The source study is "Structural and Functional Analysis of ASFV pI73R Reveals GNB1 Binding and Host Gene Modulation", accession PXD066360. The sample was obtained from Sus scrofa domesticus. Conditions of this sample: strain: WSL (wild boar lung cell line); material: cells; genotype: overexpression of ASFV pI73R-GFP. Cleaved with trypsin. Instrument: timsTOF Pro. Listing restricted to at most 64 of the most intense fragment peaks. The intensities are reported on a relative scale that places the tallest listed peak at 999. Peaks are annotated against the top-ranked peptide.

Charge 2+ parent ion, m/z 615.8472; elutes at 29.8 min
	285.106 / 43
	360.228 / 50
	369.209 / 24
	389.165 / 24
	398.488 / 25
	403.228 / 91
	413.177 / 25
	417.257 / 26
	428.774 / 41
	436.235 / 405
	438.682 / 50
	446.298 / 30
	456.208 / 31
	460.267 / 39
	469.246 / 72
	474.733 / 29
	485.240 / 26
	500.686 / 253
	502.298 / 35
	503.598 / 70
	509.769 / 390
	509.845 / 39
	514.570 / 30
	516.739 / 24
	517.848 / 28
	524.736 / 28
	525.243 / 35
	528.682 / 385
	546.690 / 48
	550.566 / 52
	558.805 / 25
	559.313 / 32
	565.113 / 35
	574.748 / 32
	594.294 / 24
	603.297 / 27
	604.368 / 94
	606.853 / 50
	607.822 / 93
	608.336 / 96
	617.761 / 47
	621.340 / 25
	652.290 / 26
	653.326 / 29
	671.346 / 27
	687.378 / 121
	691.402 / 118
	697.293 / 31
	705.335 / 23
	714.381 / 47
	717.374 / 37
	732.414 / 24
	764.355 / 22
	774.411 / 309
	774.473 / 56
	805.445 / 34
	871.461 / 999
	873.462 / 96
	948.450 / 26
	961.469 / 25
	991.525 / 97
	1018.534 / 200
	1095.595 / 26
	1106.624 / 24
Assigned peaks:
403.228 y3+
502.298 y4+
687.378 y6+
774.411 y7+
871.461 y8+
436.235 y8++
1018.534 y9+
509.769 y9++
360.228 b3+
Top hit: VLFPSGQVVER
Estimated confidence: 0.99
Alternative assignments: nothing close
Modified residues: none
Error: +2.5 ppm
Share of listed intensity explained: 48%
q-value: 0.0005
Measured neutral mass: 1229.680 Da